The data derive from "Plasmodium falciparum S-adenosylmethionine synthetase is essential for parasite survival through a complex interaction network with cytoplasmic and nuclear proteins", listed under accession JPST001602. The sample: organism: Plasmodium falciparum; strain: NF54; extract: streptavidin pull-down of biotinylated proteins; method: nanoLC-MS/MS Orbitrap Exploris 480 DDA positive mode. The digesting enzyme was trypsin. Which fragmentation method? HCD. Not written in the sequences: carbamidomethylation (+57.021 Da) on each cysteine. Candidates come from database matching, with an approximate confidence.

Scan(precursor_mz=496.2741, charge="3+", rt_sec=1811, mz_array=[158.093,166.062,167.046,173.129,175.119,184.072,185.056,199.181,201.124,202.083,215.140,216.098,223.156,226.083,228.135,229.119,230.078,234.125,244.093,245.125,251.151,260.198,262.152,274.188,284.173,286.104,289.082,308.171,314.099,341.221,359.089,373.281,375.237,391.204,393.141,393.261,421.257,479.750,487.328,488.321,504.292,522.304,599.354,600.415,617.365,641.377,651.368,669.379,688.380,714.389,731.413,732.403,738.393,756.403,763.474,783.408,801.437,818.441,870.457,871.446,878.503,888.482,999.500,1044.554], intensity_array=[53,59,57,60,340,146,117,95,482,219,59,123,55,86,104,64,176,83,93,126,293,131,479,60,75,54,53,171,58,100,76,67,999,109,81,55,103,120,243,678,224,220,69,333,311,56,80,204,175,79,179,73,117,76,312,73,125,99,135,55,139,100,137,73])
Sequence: LHGLTFSNELISR
Confidence: 99%
Lower-ranked matches: none in contention
PTMs: none; Calculated mass: 1485.7940 Da; Mass error: +4.4 ppm; Intensity explained: 65%; Bond coverage: 11 of 12
Explained peaks: 175.119 [y1]; 262.152 [y2]; 375.237 [y3]; 488.321 [y4]; 617.365 [y5]; 731.413 [y6]; 818.441 [y7]; 251.151 [b2]; 308.171 [b3]; 421.257 [b4]; 522.304 [b5]; 669.379 [b6]; 756.403 [b7]; 870.457 [b8]; 999.500 [b9]; 158.093 [y1-NH3]; 245.125 [y2-NH3]; 599.354 [y5-H2O]; 504.292 [b5-H2O]; 651.368 [b6-H2O]; 738.393 [b7-H2O]; 223.156 [a2]; 393.261 [a4]; 641.377 [a6]; 173.129 [internal-IS-CO]; 184.072 [internal-SN-H2O]; 201.124 [internal-IS]; 202.083 [internal-SN]; 215.140 [internal-LT]; 216.098 [internal-NE-CO]; 226.083 [internal-NE-H2O]; 244.093 [internal-NE]